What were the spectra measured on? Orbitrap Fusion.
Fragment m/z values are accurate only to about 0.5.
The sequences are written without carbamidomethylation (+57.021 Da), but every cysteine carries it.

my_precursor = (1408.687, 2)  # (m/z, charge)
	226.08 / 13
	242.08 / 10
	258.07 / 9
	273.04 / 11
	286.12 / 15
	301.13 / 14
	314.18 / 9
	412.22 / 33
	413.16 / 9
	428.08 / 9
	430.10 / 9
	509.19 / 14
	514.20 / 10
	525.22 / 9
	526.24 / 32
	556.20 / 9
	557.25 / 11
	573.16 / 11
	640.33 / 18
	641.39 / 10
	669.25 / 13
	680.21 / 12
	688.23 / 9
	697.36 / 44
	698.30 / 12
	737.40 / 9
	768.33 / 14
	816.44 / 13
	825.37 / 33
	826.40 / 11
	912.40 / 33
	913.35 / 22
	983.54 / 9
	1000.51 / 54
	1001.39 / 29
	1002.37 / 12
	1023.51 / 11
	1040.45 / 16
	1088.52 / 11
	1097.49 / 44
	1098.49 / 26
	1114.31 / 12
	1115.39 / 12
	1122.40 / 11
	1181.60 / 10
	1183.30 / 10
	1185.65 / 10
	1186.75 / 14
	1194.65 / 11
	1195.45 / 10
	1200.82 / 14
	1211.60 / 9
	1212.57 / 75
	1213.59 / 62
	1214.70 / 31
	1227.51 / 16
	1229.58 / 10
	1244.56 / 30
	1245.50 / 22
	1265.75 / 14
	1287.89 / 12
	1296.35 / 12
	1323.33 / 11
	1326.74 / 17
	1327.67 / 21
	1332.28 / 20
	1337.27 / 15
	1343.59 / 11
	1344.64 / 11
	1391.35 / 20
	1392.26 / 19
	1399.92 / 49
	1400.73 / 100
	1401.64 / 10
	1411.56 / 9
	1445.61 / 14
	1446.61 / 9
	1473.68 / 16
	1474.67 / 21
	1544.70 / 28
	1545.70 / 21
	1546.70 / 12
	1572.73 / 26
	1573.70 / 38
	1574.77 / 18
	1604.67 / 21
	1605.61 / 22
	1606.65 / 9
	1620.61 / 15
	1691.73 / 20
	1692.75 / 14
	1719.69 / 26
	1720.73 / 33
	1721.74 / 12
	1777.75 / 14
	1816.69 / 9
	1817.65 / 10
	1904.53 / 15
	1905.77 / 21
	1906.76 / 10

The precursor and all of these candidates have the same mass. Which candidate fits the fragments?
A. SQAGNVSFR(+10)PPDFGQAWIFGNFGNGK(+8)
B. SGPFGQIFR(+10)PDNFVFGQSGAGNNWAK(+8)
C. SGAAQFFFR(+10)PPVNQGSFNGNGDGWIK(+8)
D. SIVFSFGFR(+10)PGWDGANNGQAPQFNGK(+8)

SGPFGQIFR(+10)PDNFVFGQSGAGNNWAK(+8), listed as B.

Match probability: 99%
Explained peaks: 226.08 y2 | 412.22 y3 | 526.24 y4 | 640.33 y5 | 697.36 y6 | 768.33 y7 | 825.37 y8 | 912.40 y9 | 1040.45 y10 | 1097.49 y11 | 1244.56 y12 | 1343.59 y13 | 1604.67 y15 | 1719.69 y16 | 1816.69 y17 | 242.08 b3 | 1000.51 b9 | 1212.57 b11 | 1326.74 b12 | 1473.68 b13 | 1572.73 b14 | 509.19 y4-NH3 | 1227.51 y12-NH3 | 428.08 b5-H2O | 556.20 b6-H2O | 557.25 b6-NH3 | 669.25 b7-H2O | 816.44 b8-H2O | 983.54 b9-NH3 | 1194.65 b11-H2O | 1544.70 a14 | 1399.92 p-H2O 2+ | 413.16 y3 M+1 | 698.30 y6 M+1 | 826.40 y8 M+1 | 913.35 y9 M+1 | 1001.39 b9 M+1 | 1098.49 y11 M+1 | 1213.59 b11 M+1 | 1245.50 y12 M+1 | 1344.64 y13 M+1 | 1605.61 y15 M+1 | 1720.73 y16 M+1 | 1817.65 y17 M+1